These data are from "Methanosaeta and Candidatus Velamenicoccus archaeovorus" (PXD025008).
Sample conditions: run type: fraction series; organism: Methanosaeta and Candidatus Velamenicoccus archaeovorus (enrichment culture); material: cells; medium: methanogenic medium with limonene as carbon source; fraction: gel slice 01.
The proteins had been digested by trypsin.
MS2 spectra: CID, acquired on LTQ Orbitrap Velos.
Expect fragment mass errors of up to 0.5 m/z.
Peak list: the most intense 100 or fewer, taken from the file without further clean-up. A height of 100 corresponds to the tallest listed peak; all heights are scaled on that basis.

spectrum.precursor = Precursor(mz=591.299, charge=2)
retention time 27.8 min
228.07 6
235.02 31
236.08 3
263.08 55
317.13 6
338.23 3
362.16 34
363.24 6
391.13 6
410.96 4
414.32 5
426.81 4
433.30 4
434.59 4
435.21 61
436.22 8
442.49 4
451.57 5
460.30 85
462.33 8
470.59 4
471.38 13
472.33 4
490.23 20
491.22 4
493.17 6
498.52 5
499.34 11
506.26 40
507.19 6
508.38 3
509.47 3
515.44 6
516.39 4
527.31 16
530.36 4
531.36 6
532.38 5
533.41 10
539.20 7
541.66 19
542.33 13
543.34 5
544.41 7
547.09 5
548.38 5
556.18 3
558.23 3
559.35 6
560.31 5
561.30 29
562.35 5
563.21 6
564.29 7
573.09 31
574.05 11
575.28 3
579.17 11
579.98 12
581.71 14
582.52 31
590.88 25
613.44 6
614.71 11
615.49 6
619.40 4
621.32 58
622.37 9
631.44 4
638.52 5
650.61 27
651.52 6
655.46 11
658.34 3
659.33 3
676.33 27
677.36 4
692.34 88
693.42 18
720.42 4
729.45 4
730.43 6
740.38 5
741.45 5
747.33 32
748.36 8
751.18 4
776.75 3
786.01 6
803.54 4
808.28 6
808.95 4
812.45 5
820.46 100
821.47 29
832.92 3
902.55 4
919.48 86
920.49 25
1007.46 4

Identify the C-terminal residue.
R (arginine).

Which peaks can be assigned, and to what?
mz,ion
338.23,y2
435.21,y3
506.26,y4
621.32,y5
692.34,y6
820.46,y7
919.48,y8
460.30,y8^2
541.66,y9^2
263.08,b2
362.16,b3
490.23,b4
561.30,b5
676.33,b6
747.33,b7
1007.46,b9
658.34,b6-H2O
730.43,b7-NH3
235.02,a2
462.33,a4
582.52,prec-H2O^2
363.24,b3 13C
436.22,y3 13C
491.22,b4 13C
507.19,y4 13C
562.35,b5 13C
622.37,y5 13C
677.36,b6 13C
693.42,y6 13C
748.36,b7 13C
821.47,y7 13C
920.49,y8 13C

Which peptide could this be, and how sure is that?
#1 VYVQADAPYR [almost certain, 99%]

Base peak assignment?
The identity of the m/z 820.46 peak is y7: the last 7 residues (QADAPYR), charge 1+.

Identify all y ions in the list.
y2, y3, y4, y5, y6, y7, y8 and y9.

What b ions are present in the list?
b2, b3, b4, b5, b6, b7 and b9.